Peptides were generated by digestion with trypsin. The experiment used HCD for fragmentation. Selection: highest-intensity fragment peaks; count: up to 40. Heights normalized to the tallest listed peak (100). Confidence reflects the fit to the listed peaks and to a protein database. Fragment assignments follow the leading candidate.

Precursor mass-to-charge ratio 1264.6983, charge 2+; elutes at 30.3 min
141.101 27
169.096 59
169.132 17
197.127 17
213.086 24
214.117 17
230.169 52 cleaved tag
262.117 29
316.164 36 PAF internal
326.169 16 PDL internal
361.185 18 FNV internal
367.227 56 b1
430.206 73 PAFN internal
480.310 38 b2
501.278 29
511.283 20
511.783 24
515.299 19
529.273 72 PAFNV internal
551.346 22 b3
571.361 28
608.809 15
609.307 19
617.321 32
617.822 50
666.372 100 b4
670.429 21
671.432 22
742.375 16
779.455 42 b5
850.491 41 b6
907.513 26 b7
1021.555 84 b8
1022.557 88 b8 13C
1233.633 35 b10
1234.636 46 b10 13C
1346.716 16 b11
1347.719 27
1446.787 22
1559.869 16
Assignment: (tmt)-HIADLAGNPDLVLPVPAFNVIN
P(correct): 0.90
Lower-ranked matches: none found
PTMs: a TMT 6/10/11-plex tag on the N-terminus
Formula: C114[13C]4H187N28[15N]O32
Monoisotopic mass: 2527.4001 Da
Mass error: -7.2 ppm
Explained intensity: 61%
Backbone bonds with an ion: 10 of 21
Order not shown by the fragments: P9-D10, V12-N22